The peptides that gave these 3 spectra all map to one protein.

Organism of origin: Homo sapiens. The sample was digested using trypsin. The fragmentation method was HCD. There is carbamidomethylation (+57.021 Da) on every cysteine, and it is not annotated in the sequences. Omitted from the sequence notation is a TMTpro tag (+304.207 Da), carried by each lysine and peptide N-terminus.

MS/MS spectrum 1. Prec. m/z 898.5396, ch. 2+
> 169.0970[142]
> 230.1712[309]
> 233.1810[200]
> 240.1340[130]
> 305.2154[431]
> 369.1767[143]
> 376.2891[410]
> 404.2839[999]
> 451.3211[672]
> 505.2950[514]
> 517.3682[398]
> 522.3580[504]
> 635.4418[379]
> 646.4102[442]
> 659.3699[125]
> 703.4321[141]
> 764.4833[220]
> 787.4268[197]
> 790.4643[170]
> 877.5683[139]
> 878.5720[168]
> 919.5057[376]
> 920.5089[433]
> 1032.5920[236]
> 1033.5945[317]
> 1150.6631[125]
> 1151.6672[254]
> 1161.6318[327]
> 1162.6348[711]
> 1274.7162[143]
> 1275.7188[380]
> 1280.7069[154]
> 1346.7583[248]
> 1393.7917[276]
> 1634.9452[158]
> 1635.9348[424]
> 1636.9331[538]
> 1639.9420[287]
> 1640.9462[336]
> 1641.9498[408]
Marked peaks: 451.3211 = y1 +K, 522.3580 = y2 +A, 635.4418 = y3 +L, 764.4833 = y4 +E, 877.5683 = y5 +L, 1150.6631 = y8 +GSE, 404.2839 = b1 +V, 517.3682 = b2 +L, 646.4102 = b3 +E, 703.4321 = b4 +G, 790.4643 = b5 +S, 919.5057 = b6 +E, 1032.5920 = b7 +L, 1161.6318 = b8 +E, 1274.7162 = b9 +L, 376.2891 = a1, 305.2154 = intact tag, 920.5089 = b6 13C
Suggested sequence: VLEGSELELAK
Confidence: 99%

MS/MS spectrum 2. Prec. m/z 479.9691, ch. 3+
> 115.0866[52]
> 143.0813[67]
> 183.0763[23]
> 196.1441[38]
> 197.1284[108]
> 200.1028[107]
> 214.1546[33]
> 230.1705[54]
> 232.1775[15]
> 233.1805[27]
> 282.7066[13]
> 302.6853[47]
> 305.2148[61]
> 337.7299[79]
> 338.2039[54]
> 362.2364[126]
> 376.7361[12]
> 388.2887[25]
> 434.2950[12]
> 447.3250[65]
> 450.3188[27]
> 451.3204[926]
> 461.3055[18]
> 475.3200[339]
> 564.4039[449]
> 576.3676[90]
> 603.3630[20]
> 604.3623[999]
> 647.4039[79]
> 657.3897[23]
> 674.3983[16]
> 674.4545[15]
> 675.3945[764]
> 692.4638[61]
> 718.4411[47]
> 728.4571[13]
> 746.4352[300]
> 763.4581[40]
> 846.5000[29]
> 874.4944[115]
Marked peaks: 451.3204 = y1 +K, 564.4039 = y2 +I, 282.7066 = y2++, 692.4638 = y3 +Q, 362.2364 = b1 +G, 475.3200 = b2 +L, 604.3623 = b3 +E, 675.3945 = b4 +A, 746.4352 = b5 +A, 874.4944 = b6 +Q, 434.2950 = y1-NH3, 674.4545 = y3-H2O, 657.3897 = b4-H2O, 447.3250 = a2, 576.3676 = a3, 647.4039 = a4, 718.4411 = a5, 846.5000 = a6, 115.0866 = internal AA-CO, 143.0813 = internal AA, 200.1028 = internal AQ, 305.2148 = intact tag
Suggested sequence: GLEAAQIK
Confidence: 99%

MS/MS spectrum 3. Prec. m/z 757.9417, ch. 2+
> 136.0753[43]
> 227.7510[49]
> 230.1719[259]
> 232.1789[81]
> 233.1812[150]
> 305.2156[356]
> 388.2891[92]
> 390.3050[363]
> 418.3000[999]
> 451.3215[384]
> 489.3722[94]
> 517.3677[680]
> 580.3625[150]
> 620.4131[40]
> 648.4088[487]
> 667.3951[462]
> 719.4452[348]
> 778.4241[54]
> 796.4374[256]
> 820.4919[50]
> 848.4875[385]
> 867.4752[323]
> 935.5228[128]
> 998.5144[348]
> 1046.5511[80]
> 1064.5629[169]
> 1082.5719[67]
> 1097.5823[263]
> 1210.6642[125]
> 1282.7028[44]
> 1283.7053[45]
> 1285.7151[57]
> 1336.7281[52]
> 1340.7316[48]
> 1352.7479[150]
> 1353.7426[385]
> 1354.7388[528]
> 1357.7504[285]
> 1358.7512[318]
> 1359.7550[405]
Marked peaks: 451.3215 = y1 +K, 580.3625 = y2 +E, 667.3951 = y3 +S, 796.4374 = y4 +E, 867.4752 = y5 +A, 998.5144 = y6 +M, 1097.5823 = y7 +V, 418.3000 = b1 +L, 517.3677 = b2 +V, 648.4088 = b3 +M, 719.4452 = b4 +A, 848.4875 = b5 +E, 935.5228 = b6 +S, 1064.5629 = b7 +E, 778.4241 = y4-H2O, 1046.5511 = b7-H2O, 390.3050 = a1, 489.3722 = a2, 620.4131 = a3, 820.4919 = a5, 305.2156 = intact tag
Suggested sequence: LVMAESEK
Confidence: 99%

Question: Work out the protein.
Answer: Nuclear mitotic apparatus protein 1 (NUMA1, Q14980).